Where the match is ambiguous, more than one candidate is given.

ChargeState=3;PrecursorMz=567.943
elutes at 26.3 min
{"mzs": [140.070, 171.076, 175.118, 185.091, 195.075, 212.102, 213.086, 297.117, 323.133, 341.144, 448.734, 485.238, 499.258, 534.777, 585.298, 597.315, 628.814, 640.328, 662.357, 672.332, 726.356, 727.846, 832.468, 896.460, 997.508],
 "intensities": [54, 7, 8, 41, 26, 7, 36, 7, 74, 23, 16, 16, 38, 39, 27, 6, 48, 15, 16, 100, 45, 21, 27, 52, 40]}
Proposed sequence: DTQTSTATGIEM(ox)FRK
Assignment confidence: 99%
Could also be: none in contention
Mods: oxidation on M12 | Chemical formula: C70H116N20O27S | Monoisotopic mass: 1700.8039 Da | Matched intensity: 45% | Bonds covered: 7 of 14 | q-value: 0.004 | Precursor neutral mass: 1700.807 Da | Order not shown by the fragments: D1-T4, G9-I10, M12-K15
Ions assigned: 896.460 (y(7)); 628.814 (y(11)(2+)); 726.356 (y(5)); 997.508 (y(8)); 534.777 (y(9)(2+)); 499.258 (y(8)(2+)); 585.298 (y(10)(2+)); 832.468 (y(7)-CH4SO); 662.357 (y(5)-CH4SO); 448.734 (y(7)(2+)); 597.315 (y(4))

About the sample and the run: The digesting enzyme was trypsin. The data come from Q Exactive.